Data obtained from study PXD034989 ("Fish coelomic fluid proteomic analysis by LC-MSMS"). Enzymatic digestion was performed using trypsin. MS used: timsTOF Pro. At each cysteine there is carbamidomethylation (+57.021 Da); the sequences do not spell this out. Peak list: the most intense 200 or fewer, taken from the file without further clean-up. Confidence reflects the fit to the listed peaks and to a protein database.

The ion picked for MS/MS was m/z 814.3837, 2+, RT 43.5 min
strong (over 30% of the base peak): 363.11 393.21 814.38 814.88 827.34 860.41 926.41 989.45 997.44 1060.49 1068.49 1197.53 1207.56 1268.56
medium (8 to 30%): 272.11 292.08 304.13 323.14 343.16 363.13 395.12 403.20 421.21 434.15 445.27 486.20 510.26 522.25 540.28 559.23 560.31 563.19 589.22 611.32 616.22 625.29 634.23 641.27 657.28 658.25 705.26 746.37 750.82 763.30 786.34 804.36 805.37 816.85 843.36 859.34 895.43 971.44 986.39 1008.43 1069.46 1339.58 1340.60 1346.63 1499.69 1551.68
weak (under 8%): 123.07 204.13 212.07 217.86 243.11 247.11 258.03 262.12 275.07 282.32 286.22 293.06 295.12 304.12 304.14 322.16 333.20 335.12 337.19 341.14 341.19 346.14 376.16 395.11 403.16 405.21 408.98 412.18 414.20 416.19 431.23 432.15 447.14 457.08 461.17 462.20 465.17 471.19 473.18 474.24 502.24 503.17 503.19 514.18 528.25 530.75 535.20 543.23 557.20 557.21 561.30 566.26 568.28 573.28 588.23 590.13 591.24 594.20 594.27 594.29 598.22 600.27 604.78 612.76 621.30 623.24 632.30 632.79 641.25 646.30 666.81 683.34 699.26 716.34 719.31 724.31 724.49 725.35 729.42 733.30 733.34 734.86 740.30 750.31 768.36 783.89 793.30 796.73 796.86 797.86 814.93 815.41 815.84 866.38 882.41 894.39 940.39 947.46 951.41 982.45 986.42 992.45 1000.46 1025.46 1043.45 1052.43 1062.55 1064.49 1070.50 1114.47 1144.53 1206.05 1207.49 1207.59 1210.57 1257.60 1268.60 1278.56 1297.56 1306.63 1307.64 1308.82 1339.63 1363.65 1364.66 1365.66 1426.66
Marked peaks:
- y2+ +GK, 204.13
- y4+ +IQ, 445.27
- y5+ +D, 560.31
- y7+ +GE, 746.37
- y8+ +N, 860.41
- y9+ +E, 989.45
- y10+ +A, 1060.49
- y10++, 530.75
- y11+ +F, 1207.56
- y12+ +V, 1306.63
- y13+ +G, 1363.65
- b4+, 421.21
- b5+ +F, 568.28
- b7+ +AE, 768.36
- y9-H2O+, 971.44
- y13-NH3+, 1346.63
- b2-H2O+, 247.11
- b3-H2O+, 304.13
- b4-H2O+, 403.20
- b6-H2O+, 621.30
- b12-H2O+, 1278.56
- a4+, 393.21
- prec++, 814.38
- int TGVF, 405.21
- int DIQG, 414.20
- int FAEN, 462.20
- y12+ 13C, 1307.64
- y13+ 13C, 1364.66
- y13+ 13C2, 1365.66
Best candidate: YTGVFAENGEDIQGK
Probability correct: 0.99
Also possible: nothing close
Formula: C71H106N18O26
Calculated monoisotopic mass: 1626.7526 Da
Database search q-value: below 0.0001
Neutral mass: 1626.753 Da
Order taken from the database: Y1-T2, G9-E10, I12-Q13, G14-K15